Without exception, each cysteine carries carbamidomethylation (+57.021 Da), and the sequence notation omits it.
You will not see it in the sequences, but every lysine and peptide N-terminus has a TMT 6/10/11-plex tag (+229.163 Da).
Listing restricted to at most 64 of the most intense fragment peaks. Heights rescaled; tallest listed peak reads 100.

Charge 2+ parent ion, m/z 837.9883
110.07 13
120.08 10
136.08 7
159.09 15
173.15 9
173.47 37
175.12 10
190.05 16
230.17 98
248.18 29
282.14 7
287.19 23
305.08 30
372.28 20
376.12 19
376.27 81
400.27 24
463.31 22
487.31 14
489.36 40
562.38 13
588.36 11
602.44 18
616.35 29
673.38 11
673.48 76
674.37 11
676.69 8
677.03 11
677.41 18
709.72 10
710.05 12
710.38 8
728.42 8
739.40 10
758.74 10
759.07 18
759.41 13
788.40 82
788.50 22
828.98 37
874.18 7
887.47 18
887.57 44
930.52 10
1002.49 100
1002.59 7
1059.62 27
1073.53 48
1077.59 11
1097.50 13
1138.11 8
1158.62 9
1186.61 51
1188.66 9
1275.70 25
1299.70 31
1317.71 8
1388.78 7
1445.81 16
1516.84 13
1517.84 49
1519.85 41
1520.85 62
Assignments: y1 +K 376.27, y2 +L 489.36, y3 +L 602.44, y4 +A 673.48, y5 +D 788.50, y6 +V 887.57, y7 +D 1002.59, y8 +G 1059.62, y9 +E 1188.66, y10 +S 1275.70, y11 +L 1388.78, b1 +G 287.19, b2 +L 400.27, b3 +S 487.31, b4 +E 616.35, b6 +GD 788.40, b7 +V 887.47, b8 +D 1002.49, b9 +A 1073.53, b10 +L 1186.61, b11 +L 1299.70, a2 372.28, a4 588.36, a10 1158.62, precursor-H2O(2+) 828.98, cleaved tag 230.17
Candidate sequences:
1) GLSEGDVDALLK: 0.99
PTMs: only the fixed ones; Formula: C68[13C]8H129N15[15N]2O24; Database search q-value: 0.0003; Protein's organism: Chaetomium thermophilum

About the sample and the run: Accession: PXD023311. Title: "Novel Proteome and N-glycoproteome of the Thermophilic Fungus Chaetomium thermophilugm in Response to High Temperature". The sample analysed here came from Thermochaetoides thermophila. Conditions of this sample: strain: CGMCC 3.17990; material: mycelium; medium: CCM medium; time: 3 days growth; temperature: 30, 50 and 55 °C mixed in one TMT set; fraction: 12. The proteins had been digested by trypsin. Note that the data were acquired on Q Exactive Plus with HCD fragmentation.